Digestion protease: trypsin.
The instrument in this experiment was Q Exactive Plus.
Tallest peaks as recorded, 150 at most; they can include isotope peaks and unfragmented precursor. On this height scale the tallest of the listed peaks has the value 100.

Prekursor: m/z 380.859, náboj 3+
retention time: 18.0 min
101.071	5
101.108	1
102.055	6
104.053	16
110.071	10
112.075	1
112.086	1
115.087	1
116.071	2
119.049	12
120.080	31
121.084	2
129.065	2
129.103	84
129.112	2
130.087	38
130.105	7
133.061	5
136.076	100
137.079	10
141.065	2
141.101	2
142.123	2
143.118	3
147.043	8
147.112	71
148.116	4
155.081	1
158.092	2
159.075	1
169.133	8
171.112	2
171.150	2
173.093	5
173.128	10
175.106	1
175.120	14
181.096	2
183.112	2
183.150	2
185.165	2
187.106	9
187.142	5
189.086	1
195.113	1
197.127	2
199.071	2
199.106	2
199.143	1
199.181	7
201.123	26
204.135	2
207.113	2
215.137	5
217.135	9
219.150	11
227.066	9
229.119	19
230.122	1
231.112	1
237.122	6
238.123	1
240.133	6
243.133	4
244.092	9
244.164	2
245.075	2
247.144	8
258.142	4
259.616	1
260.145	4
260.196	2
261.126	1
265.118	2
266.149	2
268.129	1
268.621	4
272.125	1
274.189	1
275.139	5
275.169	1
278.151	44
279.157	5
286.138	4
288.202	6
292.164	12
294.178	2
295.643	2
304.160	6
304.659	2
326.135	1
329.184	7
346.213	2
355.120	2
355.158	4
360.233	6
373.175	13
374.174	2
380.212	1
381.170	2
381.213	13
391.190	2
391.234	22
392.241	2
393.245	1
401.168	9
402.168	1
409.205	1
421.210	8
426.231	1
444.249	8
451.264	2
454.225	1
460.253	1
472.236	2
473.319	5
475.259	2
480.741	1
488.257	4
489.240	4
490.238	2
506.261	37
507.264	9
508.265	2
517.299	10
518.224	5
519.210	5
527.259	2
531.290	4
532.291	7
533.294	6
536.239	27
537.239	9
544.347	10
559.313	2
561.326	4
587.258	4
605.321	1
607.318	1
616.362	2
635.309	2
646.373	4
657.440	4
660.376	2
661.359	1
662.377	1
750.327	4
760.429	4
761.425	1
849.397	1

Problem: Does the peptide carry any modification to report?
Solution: No, none to report.

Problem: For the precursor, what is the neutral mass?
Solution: 1139.555 Da, found by subtracting 1.00728 from the m/z and multiplying the difference by 3.

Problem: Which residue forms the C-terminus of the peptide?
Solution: Lysine [K].

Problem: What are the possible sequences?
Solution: YKEDVDLMK [99%]

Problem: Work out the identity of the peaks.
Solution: 136.08 [immonium Y]; 129.10 [y1-18]; 147.11 [y1]; 278.15 [y2]; 130.09 [y1-17]; 506.26 [y4]; 536.24 [b4]; 201.12 [int(DL-28)]; 391.23 [y3]; 229.12 [int(DL)]; 104.05 [immonium M]; 292.16 [b2]; 137.08 [immonium Y M+1]; 227.07 [int(ED-18)]; 537.24 [b4 M+1]; 507.26 [y4 M+1]; 421.21 [b3]; 130.11 [y1-18 M+1]; 240.13 [int(KE-18)]; 102.06 [immonium E]; 519.21 [b4-17]; 518.22 [b4-18]; 279.16 [y2 M+1]; 275.14 [b2-17]; 268.62 [b4(2+)]; 148.12 [y1 M+1]; 258.14 [int(KE)]; 489.24 [y4-17]; 488.26 [y4-18]; 750.33 [b6]; 245.08 [int(ED)]; 472.24 [int(KEDV)]; 508.27 [y4 M+2]; 392.24 [y3 M+1]; 635.31 [b5]; 261.13 [y2-17]; 849.40 [y7]; 230.12 [int(DL) M+1]; 259.62 [b4-18(2+)]; 101.11 [immonium K]; 480.74 [y8-17(2+)]; 605.32 [y5]

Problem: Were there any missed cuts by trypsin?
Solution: No cut occurred after K2, so the count is 1.

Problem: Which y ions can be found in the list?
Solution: y1, y2, y3, y4, y5 and y7.

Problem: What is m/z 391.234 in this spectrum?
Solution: The peak at m/z 391.234 belongs to y3, i.e. the last 3 residues (LMK), charge 1+.

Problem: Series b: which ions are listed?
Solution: b2, b3, b4, b5 and b6.